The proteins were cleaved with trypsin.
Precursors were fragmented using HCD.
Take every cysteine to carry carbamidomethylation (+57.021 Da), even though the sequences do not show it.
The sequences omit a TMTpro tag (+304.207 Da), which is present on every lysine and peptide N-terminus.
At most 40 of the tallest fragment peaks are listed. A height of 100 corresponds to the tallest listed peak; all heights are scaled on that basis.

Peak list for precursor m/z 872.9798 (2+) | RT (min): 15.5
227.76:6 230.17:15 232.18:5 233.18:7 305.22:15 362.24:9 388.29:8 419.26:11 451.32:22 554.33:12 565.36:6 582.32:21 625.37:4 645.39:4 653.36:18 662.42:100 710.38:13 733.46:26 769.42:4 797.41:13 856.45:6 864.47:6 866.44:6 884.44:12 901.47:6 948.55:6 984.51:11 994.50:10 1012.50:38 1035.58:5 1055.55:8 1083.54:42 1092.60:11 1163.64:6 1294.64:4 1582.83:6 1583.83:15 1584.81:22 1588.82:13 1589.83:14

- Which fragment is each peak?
  451.32: y1 +K; 565.36: y2 +N; 662.42: y3 +P; 733.46: y4 +A; 948.55: y6 +SQ; 1035.58: y7 +S; 1092.60: y8 +G; 1163.64: y9 +A; 362.24: b1 +G; 419.26: b2 +G; 582.32: b3 +Y; 653.36: b4 +A; 710.38: b5 +G; 797.41: b6 +S; 884.44: b7 +S; 1012.50: b8 +Q; 1083.54: b9 +A; 1294.64: b11 +PN; 645.39: y3-17; 866.44: b7-18; 994.50: b8-18; 554.33: a3; 625.37: a4; 769.42: a6; 856.45: a7; 984.51: a8; 1055.55: a9; 864.47: parent-17^2+; 305.22: cleaved tag

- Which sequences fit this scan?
  GGYAGSSQAPNK
Confidence: very high
Lower-ranked matches: none found

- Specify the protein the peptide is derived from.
  Ubiquitin-associated protein 2 (UBAP2, Q5T6F2), residues 982 to 993.